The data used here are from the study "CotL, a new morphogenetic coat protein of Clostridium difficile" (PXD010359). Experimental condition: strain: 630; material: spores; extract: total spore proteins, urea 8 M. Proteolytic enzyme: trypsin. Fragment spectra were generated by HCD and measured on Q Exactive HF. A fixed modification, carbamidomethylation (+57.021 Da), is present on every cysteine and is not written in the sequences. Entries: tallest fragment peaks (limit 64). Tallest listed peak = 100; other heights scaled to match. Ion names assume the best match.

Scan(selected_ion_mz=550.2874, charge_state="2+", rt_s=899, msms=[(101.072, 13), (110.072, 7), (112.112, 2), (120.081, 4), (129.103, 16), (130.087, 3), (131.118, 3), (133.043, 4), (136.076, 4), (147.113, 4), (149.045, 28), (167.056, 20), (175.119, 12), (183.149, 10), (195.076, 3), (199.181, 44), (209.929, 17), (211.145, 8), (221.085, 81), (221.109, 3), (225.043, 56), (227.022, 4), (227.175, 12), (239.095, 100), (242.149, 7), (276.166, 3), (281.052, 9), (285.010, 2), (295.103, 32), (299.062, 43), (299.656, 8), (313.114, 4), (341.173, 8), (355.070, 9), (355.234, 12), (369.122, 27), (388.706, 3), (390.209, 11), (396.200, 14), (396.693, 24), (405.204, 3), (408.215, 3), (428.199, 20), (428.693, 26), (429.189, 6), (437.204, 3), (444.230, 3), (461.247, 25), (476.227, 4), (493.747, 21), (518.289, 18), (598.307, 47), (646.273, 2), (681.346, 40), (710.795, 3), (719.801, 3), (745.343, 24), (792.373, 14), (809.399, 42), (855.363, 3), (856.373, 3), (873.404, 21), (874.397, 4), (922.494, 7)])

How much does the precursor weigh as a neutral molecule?
The m/z less the proton mass (1.00728), all multiplied by 2, is 1098.560 Da.

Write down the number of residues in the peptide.
A total of 9 residues.

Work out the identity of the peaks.
m/z 175.12: y1
m/z 276.17: y2
m/z 390.21: y3
m/z 461.25: y4
m/z 598.31: y5
m/z 299.66: y5++
m/z 745.34: y6
m/z 873.40: y7
m/z 437.20: y7++
m/z 493.75: y8++
m/z 227.18: b2
m/z 355.23: b3
m/z 681.35: y6-CH4SO
m/z 809.40: y7-CH4SO
m/z 856.37: y7-NH3
m/z 405.20: y7-CH4SO++
m/z 428.20: y7-H2O++
m/z 428.69: y7-NH3++
m/z 199.18: a2
m/z 518.29: precursor-CH4SO++
m/z 101.07: Q immonium
m/z 110.07: H immonium

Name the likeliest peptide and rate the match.
ILQM(+15.99)HANTR, firm, 99%

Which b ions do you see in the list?
b2 and b3.